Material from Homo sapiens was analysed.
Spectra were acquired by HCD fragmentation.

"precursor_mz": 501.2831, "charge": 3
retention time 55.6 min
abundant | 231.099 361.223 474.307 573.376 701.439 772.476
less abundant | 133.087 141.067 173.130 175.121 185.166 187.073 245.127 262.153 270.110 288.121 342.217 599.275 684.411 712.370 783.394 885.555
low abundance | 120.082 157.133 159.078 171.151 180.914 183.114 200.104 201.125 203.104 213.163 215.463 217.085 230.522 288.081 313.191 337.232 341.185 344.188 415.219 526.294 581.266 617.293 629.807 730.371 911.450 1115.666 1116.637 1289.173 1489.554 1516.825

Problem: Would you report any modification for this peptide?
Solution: No, there is none to report.

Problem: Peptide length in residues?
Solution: Residue count: 14.

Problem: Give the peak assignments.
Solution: y1 = 175.121, y2 = 262.153, y3 = 361.223, y4 = 474.307, y5 = 573.376, y6 = 701.439, y7 = 772.476, y8 = 885.555, b2 = 187.073, b3 = 288.121, b7 = 730.371, y2-NH3 = 245.127, y6-NH3 = 684.411, y6-H2O(2+) = 342.217, b3-H2O = 270.110, b6-H2O = 599.275, b8-H2O = 783.394, b9-H2O = 911.450, a2 = 159.078, int TV-CO = 173.130, int TV-H2O = 183.114, int VI-CO = 185.166, int AQ = 200.104, int TV = 201.125, int TE-CO = 203.104, int VI = 213.163, int DT = 217.085, int TE = 231.099, int LAQ = 313.191, int TELA = 415.219

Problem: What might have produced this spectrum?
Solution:
1. ADTVTELAQVIVSR: 99%

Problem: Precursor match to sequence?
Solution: theoretical_mz=501.2789; error=+8.4 ppm.